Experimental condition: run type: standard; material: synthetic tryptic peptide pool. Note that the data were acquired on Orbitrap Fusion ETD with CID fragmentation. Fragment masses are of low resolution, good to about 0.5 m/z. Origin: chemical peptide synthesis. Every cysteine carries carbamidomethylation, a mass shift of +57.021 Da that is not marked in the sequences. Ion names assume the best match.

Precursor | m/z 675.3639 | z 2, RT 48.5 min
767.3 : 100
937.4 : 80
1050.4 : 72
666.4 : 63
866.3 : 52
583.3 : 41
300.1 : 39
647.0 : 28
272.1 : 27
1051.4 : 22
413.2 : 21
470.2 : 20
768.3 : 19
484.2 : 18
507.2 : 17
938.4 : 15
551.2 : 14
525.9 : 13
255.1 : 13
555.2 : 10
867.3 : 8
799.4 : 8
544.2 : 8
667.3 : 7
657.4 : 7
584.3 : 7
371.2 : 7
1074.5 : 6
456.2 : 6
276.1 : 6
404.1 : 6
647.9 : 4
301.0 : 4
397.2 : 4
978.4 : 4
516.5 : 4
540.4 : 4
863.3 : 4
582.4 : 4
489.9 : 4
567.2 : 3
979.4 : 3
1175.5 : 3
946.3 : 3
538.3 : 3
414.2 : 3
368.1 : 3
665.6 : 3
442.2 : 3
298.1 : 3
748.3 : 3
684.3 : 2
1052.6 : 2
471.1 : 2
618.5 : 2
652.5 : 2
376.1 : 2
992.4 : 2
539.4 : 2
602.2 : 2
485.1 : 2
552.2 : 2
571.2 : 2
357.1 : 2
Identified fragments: y6 at 767.3, y8 at 937.4, y9 at 1050.4, y7 at 866.3, b5 at 583.3, b2 at 300.1, a2 at 272.1, y9 iso1 at 1051.4, b3 at 413.2, y6 iso1 at 768.3, b4 at 484.2, y8 iso1 at 938.4, y4 at 551.2, y9^2 at 525.9, a5 at 555.2, y7 iso1 at 867.3, b7 at 799.4, b5 iso1 at 584.3, b9 at 1074.5, a4 at 456.2, y2 at 276.1, y3 at 404.1, y10^2 at 582.4, b10 at 1175.5, b8 at 946.3, b3 iso1 at 414.2, b6 at 684.3, b4 iso1 at 485.1, y4 iso1 at 552.2
Suggested sequence: WLIAVTDFQTR
P(correct): 99%
Modified residues: none
Theoretical neutral mass: 1348.7139 Da
Share of listed intensity explained: 71%
Neutral mass: 1348.713 Da
Order not shown by the fragments: none